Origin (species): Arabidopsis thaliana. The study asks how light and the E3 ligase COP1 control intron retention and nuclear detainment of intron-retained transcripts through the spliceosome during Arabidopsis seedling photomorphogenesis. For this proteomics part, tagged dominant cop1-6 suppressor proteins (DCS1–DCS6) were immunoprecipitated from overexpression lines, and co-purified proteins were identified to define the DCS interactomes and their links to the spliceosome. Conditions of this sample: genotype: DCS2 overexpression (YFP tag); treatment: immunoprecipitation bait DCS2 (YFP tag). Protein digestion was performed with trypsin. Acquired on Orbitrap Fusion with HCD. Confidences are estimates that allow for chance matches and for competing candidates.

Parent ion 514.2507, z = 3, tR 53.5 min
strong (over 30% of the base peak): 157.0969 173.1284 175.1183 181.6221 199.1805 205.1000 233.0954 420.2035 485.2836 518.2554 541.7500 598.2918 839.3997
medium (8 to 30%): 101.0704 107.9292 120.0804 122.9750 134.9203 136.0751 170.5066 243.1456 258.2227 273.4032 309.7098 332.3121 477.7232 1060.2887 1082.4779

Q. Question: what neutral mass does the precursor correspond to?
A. Result 1539.730 Da; calc: (m/z − 1.00728) × 3.

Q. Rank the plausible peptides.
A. TMLIGADPSHVEDR (prob. 0.99)

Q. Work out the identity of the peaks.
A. 175.1183: y1 | 205.1000: a2 | 233.0954: b2 | 420.2035: y7 2+ | 477.7232: y8 2+ | 518.2554: y4 | 541.7500: y10 2+ | 598.2918: y11 2+ | 839.3997: y7 | 1082.4779: y10

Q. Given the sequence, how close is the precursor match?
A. Expected m/z 514.2523; deviation -3.2 ppm.

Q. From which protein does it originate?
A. Pectate lyase (T26I12.20, Q9M3D5), residues 179 to 192 (shared; other genes: 4).

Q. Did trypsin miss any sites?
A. Missed sites: 0.